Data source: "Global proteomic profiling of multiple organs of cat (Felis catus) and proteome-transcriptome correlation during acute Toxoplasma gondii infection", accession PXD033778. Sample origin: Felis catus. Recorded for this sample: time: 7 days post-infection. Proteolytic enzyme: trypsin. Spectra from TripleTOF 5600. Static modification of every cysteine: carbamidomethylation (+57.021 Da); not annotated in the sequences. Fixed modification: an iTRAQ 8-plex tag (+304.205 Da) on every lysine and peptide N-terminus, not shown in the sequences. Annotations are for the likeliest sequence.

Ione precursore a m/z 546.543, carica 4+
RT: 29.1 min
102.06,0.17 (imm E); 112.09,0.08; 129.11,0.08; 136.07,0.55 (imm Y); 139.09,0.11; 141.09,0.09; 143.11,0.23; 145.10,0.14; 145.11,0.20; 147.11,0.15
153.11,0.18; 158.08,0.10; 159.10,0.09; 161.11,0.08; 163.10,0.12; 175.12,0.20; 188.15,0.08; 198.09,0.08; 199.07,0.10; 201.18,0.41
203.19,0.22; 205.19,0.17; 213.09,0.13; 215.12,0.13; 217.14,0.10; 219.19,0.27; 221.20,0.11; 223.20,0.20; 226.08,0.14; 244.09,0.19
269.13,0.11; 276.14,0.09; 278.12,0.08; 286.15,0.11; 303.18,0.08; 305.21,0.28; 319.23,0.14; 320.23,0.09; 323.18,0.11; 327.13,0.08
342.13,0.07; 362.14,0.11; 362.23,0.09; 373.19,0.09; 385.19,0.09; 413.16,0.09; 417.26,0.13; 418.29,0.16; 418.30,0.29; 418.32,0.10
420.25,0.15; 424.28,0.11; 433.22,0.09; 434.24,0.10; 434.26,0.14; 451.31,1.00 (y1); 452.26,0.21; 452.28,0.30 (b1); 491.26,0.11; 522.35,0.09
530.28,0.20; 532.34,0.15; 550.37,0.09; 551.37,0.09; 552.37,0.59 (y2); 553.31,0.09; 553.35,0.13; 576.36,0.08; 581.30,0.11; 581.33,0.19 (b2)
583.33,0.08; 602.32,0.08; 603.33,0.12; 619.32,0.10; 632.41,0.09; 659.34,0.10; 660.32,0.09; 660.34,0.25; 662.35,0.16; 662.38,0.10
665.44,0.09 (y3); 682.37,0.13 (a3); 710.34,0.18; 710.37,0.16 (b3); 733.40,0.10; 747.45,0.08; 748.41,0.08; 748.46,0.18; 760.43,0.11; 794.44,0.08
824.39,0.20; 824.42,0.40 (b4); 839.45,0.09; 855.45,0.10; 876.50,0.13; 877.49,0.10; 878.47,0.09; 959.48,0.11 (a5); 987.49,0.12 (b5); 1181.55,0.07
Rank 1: FEENYTSQNTLTK
Certainty: 99%
Modified residues: only the fixed ones
Molecular formula: C82[13C]14H151N23[15N]2O32
Theoretical neutral mass: 2182.1367 Da
Matched intensity: 25%
Bonds covered: 8 of 12
Source protein: Macrophage-expressed gene 1 protein (MPEG1, A0ABI8APS7)
Protein positions: 252-264
Order not shown by the fragments: T6-T10